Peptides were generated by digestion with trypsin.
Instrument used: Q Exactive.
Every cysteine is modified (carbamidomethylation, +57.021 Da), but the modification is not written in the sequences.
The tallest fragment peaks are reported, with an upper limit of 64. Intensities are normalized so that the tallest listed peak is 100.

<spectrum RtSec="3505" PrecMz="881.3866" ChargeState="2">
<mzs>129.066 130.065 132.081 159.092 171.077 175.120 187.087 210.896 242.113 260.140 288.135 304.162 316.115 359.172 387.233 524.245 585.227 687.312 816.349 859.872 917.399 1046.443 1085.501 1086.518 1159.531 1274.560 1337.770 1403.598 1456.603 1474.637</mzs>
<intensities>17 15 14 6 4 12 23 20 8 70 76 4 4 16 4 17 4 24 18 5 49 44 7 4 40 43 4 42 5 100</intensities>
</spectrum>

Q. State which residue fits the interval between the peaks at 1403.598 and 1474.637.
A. gap=71.039; residue=alanine (A); residue mass=71.037

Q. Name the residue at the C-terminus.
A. Arginine (R)

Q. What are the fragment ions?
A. immonium W (159.09); y1 (175.12); a2 (260.14); b2 (288.14); y2 (304.16); internal AED (316.12); b3 (359.17); y4 (524.25); b5-H2O (585.23); y5 (687.31); y6 (816.35); y7 (917.40); y8 (1046.44); y9 (1159.53); y10 (1274.56); y11 (1403.60); y12 (1474.64)

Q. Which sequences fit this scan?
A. TWAEDLETEYGYER
Match confidence: secure, 99%

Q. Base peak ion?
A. Assignment for m/z 1474.637: y12, i.e. the last 12 residues (AEDLETEYGYER), charge 1+.

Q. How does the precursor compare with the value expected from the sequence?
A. Theoretical m/z = 881.3838, thus error = +3.2 ppm.